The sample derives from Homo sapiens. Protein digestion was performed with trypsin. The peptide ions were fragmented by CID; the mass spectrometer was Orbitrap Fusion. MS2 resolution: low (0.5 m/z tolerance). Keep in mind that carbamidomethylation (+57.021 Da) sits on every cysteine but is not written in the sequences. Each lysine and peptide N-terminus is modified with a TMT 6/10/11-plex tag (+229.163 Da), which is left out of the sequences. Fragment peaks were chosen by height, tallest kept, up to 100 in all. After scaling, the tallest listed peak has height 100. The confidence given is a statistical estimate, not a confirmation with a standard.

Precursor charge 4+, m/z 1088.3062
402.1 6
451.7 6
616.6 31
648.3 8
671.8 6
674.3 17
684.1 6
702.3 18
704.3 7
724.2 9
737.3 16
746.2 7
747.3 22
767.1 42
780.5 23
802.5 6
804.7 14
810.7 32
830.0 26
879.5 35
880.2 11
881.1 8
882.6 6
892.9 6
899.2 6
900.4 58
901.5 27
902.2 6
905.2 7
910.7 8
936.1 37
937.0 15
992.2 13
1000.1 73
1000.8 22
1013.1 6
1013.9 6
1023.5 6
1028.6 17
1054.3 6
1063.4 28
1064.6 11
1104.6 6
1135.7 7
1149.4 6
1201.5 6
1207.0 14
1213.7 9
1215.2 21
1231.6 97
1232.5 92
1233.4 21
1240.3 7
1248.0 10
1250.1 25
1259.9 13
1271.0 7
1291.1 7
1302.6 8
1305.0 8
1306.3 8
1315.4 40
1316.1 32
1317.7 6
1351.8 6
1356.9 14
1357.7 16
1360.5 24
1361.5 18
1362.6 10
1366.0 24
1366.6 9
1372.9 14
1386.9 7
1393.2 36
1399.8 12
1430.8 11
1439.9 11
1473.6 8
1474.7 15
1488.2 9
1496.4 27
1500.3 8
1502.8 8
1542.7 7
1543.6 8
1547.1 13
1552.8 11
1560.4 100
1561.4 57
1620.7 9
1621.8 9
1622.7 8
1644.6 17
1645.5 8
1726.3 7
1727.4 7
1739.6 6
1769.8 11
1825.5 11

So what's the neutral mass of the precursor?
4349.196 Da, where the mass equals 4 times (m/z − 1.00728).

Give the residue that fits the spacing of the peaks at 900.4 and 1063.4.
Gap of 163.0 observed, consistent with residue mass 163.1 for tyrosine (Y).

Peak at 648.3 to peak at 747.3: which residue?
With a residue mass of 99.1, valine (V) matches the gap of 99.0.

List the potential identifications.
#1 GDVFVPMESRPDVVLQGNQMSITFLEPAYPTPGHVHR (prob. 99%)

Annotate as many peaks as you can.
b26²⁺ = 1560.4; y11 = 1231.6; y11+i = 1232.5; b16²⁺ = 1000.1; y8 = 900.4; b22²⁺ = 1315.4; b15²⁺ = 936.1; b14²⁺ = 879.5; y11²⁺ = 616.6; y9 = 1063.4; y8+i = 901.5; b13²⁺ = 830.0; b23²⁺ = 1366.0; y12 = 1360.5; b12²⁺ = 780.5; b5 = 747.3; b20²⁺ = 1215.2; y12+i = 1361.5; y6 = 702.3; b28²⁺ = 1644.6; b17²⁺ = 1028.6; b10²⁺ = 674.3; y13²⁺ = 737.3; y9+i = 1064.6; y14 = 1620.7; y14+i = 1621.8; b22-H2O²⁺ = 1306.3; b4 = 648.3; b12-NH3+i = 1543.6; y13 = 1473.6; b12-NH3 = 1542.7; b29²⁺ = 1726.3; b8 = 1104.6; b19²⁺ = 1149.4; b2 = 402.1

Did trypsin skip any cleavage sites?
Missed sites: 0.

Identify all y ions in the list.
y6, y8, y9, y11, y12, y13 and y14.